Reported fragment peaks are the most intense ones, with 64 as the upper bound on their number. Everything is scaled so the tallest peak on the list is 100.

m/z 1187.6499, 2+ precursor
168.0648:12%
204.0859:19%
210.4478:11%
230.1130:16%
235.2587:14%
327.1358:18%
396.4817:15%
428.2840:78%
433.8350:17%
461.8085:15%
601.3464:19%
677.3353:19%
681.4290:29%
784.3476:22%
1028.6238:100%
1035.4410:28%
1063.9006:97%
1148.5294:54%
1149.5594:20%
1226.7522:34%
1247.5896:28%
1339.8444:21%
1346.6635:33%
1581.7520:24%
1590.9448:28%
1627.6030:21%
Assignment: TQYYEVHNIVVPHIGPVPIAK, probability 0.90
Calculated monoisotopic mass: 2373.2845 Da; Error: +0.3 ppm; Intensity explained: 62%; Backbone bonds with an ion: 8 of 20; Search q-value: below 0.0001; Residues the ladder does not order: T1-Q2, Y3-V6, H7-N8, P12-I14, G15-V17, P18-K21
Matched peaks:
230.1130 → b2
428.2840 → y4
601.3464 → int. PHIGPV
681.4290 → y7
784.3476 → b6
1028.6238 → y10
1035.4410 → b8
1148.5294 → b9
1226.7522 → y12
1247.5896 → b10
1339.8444 → y13
1346.6635 → b11
1590.9448 → y15

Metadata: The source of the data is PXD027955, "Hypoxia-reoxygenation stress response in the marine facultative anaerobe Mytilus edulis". The sample was prepared from Mytilus edulis. Digestion: trypsin. Data acquired on Q Exactive.